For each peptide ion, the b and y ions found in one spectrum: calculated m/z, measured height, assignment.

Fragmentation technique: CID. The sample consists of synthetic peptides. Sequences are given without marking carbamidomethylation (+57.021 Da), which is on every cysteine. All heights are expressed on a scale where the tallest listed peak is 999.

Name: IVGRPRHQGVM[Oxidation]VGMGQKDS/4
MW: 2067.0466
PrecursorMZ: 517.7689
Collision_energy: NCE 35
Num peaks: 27
267.630 20 y5^2
333.150 30 y6^2
349.172 20 y3
361.661 20 y7^2
367.553 20 b10^3
411.195 30 y8^2
416.565 280 b11^3
449.587 210 b12^3
468.594 999 b13^3
477.230 40 y4
484.712 20 y9^2
501.291 30 b9^2
531.282 90 b15^3
534.252 210 y5
550.825 40 b10^2
573.968 30 b16^3
616.666 20 b17^3
619.305 20 y17^3
624.343 170 b11^2
655.009 280 b18^3
665.292 190 y6
673.877 110 b12^2
702.388 410 b13^2
722.314 50 y7
767.908 60 b14^2
821.382 20 y8
860.448 10 b16^2

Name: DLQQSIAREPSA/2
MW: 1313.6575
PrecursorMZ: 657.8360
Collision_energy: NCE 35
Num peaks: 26
229.118 40 b2
274.140 390 y3
315.664 20 y6^2
357.177 60 b3
372.206 20 y7^2
403.182 140 y4
415.722 10 y8^2
456.749 20 b8^2
479.751 20 y9^2
485.235 80 b4
521.270 60 b9^2
543.781 200 y10^2
559.283 440 y5
569.796 140 b10^2
572.267 140 b5
600.323 90 y11^2
613.312 669 b11^2
630.321 699 y6
685.352 130 b6
743.405 220 y7
756.389 340 b7
830.437 220 y8
912.490 450 b8
958.495 150 y9
1041.532 999 b9
1086.554 20 y10

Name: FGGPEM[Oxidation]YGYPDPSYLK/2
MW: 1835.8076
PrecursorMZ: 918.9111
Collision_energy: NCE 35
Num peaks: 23
423.260 30 y3
488.214 40 b5
510.292 20 y4
601.790 30 y10^2
607.345 999 y5
635.249 60 b6
675.308 10 y11^2
722.372 40 y6
788.355 190 y13^2
798.313 150 b7
816.866 290 y14^2
819.425 899 y7
855.334 90 b8
982.488 170 y8
1018.398 410 b9
1039.510 420 y9
1115.450 20 b10
1202.573 230 y10
1230.477 529 b11
1349.608 70 y11
1414.562 30 b13
1577.625 40 b14
1690.709 40 b15

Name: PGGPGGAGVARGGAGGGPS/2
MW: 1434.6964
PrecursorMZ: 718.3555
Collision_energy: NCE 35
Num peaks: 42
203.103 20 y2
212.103 30 b3
260.124 30 y3
317.146 20 y4
366.177 70 b5
374.167 60 y5
423.199 100 b6
439.236 50 b11^2
445.204 40 y6
467.746 30 b12^2
494.236 210 b7
496.257 30 b13^2
502.226 40 y7
531.776 50 b14^2
535.771 40 y14^2
551.257 80 b8
559.247 140 y8
560.286 110 b15^2
564.281 20 y15^2
588.797 100 b16^2
612.808 699 y16^2
617.308 170 b17^2
641.318 659 y17^2
650.326 150 b9
665.834 170 b18^2
669.829 110 y18^2
786.385 819 y10
877.464 250 b11
885.454 210 y11
934.485 60 b12
942.475 999 y12
991.507 100 b13
1013.512 330 y13
1062.544 200 b14
1070.534 230 y14
1119.565 70 b15
1127.555 120 y15
1176.587 70 b16
1224.608 80 y16
1233.608 220 b17
1281.629 70 y17
1338.651 60 y18